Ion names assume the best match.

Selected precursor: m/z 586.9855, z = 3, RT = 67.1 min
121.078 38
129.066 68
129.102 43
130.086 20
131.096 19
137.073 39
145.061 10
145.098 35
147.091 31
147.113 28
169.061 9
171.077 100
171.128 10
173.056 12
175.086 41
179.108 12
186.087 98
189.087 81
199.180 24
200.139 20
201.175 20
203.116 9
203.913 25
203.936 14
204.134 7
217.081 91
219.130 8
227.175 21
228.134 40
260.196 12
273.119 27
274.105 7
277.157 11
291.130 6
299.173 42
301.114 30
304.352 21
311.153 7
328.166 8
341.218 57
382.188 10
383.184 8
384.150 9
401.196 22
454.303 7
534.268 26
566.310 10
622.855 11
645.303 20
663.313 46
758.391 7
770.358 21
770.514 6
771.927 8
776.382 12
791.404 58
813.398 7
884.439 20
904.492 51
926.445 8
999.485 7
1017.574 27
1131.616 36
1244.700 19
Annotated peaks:
129.102	y1-18
130.086	y1-17
147.113	y1
179.108	y3-17(2+)
189.087	a2
217.081	b2
260.196	y2
274.105	b3
299.173	int GQL
301.114	int DGQ
341.218	int LLN
384.150	b4-18
454.303	int LLNL
534.268	y4
566.310	y9(2+)
622.855	y10(2+)
645.303	y5-18
663.313	y5
771.927	y13(2+)
791.404	y6
904.492	y7
1017.574	y8
1131.616	y9
1244.700	y10
Best candidate: TDGQLLNLIKEC(cam)NLK
Assignment confidence: almost certain
Monoisotopic mass: 1757.9346 Da
Precursor error: +0.1 ppm
Bond coverage: 11 of 14
Observed mass: 1757.935 Da

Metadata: Sampled organism(s): Anopheles gambiae str. PEST. Recorded for this sample: material: female atrium (lower reproductive tract); treatment: mated to unlabelled male; time: 24 hours post-mating; extract: pellet (insoluble fraction). Proteolysis: trypsin. Precursors were fragmented using HCD; instrument: Q Exactive HF.